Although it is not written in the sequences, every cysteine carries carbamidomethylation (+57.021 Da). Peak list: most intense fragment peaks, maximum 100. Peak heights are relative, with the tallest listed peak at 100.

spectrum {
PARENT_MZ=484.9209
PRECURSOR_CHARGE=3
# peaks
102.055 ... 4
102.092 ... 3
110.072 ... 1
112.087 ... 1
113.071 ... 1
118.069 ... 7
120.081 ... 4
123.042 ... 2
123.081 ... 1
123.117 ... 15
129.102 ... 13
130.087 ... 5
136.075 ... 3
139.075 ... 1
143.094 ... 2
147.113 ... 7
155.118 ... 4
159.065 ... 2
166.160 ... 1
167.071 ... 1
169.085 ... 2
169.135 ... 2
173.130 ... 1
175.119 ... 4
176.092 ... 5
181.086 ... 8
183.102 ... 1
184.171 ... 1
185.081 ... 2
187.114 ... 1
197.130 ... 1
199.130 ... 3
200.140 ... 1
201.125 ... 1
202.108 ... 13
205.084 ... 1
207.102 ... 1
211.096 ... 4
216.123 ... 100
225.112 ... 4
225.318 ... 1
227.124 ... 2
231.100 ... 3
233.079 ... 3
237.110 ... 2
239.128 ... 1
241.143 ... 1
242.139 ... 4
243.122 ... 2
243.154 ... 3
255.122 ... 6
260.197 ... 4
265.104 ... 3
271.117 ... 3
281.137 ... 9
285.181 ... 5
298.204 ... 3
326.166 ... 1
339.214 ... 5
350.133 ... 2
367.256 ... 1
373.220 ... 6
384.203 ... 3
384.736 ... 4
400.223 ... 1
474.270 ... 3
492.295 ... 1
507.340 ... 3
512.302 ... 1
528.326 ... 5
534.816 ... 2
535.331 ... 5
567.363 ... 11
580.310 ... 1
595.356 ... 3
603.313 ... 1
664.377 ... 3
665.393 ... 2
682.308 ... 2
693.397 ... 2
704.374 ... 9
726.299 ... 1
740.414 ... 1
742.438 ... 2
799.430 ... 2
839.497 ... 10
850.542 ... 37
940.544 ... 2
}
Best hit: no peptide assigned

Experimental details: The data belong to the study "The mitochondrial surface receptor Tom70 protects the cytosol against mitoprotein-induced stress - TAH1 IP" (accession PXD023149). Taxonomy: Saccharomyces cerevisiae. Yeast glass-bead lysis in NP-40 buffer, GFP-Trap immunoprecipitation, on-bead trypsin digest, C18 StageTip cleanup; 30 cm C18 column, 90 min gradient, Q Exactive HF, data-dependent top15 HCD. The sample: material: cell lysate; extract: GFP-Trap immunoprecipitate. Proteins were cut into peptides with trypsin. Run on Q Exactive HF. Where isotope peaks gave a fragment's charge, it was converted to its singly charged m/z.